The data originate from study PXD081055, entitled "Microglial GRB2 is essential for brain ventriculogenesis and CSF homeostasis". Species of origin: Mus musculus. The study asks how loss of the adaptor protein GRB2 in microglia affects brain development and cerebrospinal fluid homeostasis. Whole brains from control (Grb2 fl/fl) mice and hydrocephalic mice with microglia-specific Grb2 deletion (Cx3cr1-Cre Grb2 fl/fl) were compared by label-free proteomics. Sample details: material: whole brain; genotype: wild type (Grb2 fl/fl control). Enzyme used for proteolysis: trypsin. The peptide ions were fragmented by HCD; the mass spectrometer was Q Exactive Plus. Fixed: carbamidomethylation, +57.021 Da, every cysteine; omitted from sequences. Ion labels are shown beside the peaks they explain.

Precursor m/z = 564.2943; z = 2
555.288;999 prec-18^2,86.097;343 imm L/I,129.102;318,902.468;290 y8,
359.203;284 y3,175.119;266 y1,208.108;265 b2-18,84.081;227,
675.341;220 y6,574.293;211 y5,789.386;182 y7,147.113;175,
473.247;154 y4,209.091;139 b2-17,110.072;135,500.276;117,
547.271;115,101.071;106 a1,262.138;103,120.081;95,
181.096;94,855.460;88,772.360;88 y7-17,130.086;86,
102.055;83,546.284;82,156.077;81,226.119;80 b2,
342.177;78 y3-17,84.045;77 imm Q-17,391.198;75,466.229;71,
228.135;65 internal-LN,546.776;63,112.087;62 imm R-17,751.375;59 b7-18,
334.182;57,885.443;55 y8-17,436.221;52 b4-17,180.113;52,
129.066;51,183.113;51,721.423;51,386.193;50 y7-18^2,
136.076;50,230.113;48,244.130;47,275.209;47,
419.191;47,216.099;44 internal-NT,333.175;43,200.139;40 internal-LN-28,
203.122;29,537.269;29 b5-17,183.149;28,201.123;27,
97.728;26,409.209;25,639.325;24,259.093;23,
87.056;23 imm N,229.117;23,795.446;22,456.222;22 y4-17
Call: QPLNTTNPSR, probability 99%
Molecular formula: C46H78N16O17 | Monoisotopic mass: 1126.5731 Da | Precursor mass error: +0.9 ppm | Matched intensity: 61% | Bonds covered: 7 of 9 | Species: Mus musculus | Neutral mass: 1126.574 Da | Order not fixed by the main ion series: Q1-P2, P8-S9